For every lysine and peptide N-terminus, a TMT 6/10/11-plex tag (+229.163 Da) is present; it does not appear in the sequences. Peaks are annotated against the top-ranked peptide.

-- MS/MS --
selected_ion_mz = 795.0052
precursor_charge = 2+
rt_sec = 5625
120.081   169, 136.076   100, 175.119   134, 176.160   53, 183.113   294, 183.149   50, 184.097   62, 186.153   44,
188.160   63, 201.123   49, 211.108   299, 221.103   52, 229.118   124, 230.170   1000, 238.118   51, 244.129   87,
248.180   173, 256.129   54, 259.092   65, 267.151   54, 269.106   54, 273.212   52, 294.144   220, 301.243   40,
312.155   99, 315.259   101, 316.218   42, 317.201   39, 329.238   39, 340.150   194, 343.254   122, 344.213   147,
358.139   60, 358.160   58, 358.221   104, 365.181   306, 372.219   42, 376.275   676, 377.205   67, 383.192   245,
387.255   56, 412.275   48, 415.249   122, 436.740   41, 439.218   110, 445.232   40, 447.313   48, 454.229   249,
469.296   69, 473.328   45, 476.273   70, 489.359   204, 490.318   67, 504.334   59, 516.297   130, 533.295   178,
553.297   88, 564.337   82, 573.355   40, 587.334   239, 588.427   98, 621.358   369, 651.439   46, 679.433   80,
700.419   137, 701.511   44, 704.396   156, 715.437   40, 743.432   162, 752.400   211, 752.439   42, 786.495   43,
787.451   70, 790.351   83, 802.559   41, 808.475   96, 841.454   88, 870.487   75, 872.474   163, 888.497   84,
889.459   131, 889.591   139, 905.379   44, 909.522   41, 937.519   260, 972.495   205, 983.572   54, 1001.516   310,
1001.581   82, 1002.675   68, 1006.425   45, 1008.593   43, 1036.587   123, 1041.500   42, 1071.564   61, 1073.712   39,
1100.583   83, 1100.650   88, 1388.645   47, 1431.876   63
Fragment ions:
376.275,y1 +K
489.359,y2 +L
588.427,y3 +V
701.511,y4 +L
802.559,y5 +T
889.591,y6 +S
1002.675,y7 +I
1073.712,y8 +A
344.213,b1 +N
415.249,b2 +A
516.297,b3 +T
587.334,b4 +A
700.419,b5 +I
787.451,b6 +S
888.497,b7 +T
1001.581,b8 +L
1100.650,b9 +V
870.487,b7-H2O
983.572,b8-H2O
316.218,a1
387.255,a2
786.495,parent-NH3++
244.129,ATA internal
230.170,cleaved tag
Leading candidate: NATAISTLVLK
Chance of being right: 99%
Modifications: only the fixed ones
Monoisotopic mass: 1587.9965 Da
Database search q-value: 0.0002
Source protein: Palmitoyltransferase Hip14 (Hip14, Q9VUW9)
Location: 225-235
Protein's organism: Drosophila melanogaster
Order not shown by the fragments: none

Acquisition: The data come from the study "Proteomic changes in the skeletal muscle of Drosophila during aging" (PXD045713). Origin (species): Drosophila melanogaster. Sample conditions: run type: fraction series; strain: w1118; material: thorax (skeletal muscle), male; mixed conditions: age 1 week and 8 weeks; fraction: 8. Peptides were produced with trypsin as the protease. Instrument = Orbitrap Fusion; fragmentation = HCD.